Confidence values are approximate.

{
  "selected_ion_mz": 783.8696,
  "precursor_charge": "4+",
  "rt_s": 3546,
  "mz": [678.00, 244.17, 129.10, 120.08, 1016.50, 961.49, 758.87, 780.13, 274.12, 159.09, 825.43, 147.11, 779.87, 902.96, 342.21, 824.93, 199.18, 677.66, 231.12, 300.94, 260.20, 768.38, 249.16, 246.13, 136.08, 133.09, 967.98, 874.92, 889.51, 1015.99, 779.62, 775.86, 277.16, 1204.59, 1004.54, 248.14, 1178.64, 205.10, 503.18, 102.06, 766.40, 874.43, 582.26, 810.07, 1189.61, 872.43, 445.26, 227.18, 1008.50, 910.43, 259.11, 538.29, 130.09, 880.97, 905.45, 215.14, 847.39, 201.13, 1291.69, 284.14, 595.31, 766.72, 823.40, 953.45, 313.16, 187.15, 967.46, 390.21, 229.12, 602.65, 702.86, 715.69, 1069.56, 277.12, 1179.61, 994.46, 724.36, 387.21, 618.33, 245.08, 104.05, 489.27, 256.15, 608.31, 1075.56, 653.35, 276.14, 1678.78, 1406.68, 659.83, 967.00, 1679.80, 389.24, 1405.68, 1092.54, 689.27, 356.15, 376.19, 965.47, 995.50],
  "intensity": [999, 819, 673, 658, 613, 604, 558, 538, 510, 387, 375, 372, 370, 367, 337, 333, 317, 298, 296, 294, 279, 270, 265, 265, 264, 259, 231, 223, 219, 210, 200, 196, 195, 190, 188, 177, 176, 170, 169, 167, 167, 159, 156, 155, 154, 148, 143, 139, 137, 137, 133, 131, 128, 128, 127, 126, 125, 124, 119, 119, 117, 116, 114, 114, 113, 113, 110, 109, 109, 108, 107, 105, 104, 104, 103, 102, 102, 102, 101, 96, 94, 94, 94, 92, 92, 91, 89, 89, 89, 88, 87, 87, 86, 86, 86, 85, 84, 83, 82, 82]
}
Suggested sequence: [-17.0265]-QFEDWM[+15.9949]NSYKPEELFNADGSLKDELK
Estimated confidence: fairly confident, 90%
Other candidates: none close
Mods: cyclisation to pyroglutamate on the N-terminus and oxidation on M6; Elemental formula: C140H202N32O48S; Mass error: +13.5 ppm; Intensity explained: 31%; Bonds covered: 12 of 25; Order taken from the database: Q1-F2, E3-D4, N7-K10, P11-F15, G19-D23
Explained peaks: 129.10 y(1)-H2O; 120.08 imm F; 780.13 precursor-NH3^4+2i; 159.09 imm W; 147.11 y(1); 779.87 precursor-NH3^4+i; 902.96 y(16)^2; 231.12 a(2); 260.20 y(2); 136.08 imm Y; 889.51 y(8); 779.62 precursor-NH3^4; 1004.54 y(9); 503.18 b(4); 102.06 imm E; 766.40 y(20)^3; 1189.61 y(11); 445.26 y(8)^2; 259.11 b(2); 538.29 y(10)^2; 130.09 y(1)-NH3; 595.31 y(11)^2; 104.05 imm M; 389.24 y(3); 689.27 b(5); 356.15 internal-PEE

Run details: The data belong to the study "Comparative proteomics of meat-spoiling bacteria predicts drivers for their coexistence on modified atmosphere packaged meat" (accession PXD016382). Conditions of this sample: material: bacterial cells; medium: meat simulation medium; time: exponential growth phase. Protein digestion was performed with trypsin. Instrument: Q Exactive HF-X (fragmentation by HCD).